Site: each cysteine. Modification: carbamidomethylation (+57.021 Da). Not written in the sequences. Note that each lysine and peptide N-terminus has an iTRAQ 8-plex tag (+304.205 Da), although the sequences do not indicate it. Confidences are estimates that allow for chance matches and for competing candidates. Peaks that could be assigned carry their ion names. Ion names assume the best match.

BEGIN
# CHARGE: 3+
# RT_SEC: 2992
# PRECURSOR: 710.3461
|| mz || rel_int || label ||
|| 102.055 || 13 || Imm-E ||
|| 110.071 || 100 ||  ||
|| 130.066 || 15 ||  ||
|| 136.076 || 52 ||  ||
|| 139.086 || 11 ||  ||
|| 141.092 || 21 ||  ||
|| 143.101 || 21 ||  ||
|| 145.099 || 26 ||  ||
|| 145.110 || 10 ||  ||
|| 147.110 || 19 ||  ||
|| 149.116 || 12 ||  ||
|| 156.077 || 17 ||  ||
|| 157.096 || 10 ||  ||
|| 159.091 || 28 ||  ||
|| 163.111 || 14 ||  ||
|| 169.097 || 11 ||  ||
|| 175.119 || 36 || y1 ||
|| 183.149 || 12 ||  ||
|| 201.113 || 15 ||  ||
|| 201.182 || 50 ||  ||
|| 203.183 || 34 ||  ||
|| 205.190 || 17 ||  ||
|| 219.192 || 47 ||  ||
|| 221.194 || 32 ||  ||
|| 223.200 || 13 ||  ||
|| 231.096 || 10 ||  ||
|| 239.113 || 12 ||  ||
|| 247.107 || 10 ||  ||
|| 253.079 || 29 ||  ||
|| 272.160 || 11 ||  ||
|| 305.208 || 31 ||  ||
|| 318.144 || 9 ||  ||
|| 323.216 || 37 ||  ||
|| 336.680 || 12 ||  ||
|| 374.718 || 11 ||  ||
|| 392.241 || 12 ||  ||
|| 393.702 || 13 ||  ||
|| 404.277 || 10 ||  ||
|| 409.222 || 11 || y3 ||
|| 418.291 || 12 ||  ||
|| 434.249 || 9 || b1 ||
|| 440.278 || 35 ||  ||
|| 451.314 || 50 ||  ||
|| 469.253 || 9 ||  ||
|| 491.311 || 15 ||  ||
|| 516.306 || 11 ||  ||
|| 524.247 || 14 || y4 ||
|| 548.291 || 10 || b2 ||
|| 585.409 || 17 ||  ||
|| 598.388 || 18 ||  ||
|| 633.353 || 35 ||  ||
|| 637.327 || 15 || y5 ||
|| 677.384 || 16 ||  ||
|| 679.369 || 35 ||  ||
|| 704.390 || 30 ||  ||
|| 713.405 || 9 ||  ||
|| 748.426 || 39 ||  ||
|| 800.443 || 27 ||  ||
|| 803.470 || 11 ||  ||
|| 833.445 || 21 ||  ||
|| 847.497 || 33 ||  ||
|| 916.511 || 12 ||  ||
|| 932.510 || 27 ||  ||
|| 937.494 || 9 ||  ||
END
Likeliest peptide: ENVDSDTAEQVIDSFR (90%)
Chemical formula: C82[13C]7H141N24[15N]O35 | Calculated mass: 2128.0227 Da | Mass error: -2.9 ppm | Share of listed intensity explained: 8% | Bonds covered: 6 of 15 | Taxon: Penaeus vannamei | Residues the ladder does not order: V3-V11, S14-F15

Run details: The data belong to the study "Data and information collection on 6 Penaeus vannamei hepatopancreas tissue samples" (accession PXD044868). The sample was obtained from Penaeus vannamei. Sample details: material: hepatopancreas; treatment: white spot syndrome virus infection; time: 12 h post infection. Enzymatic digestion was performed using trypsin. Instrument used: Q Exactive HF.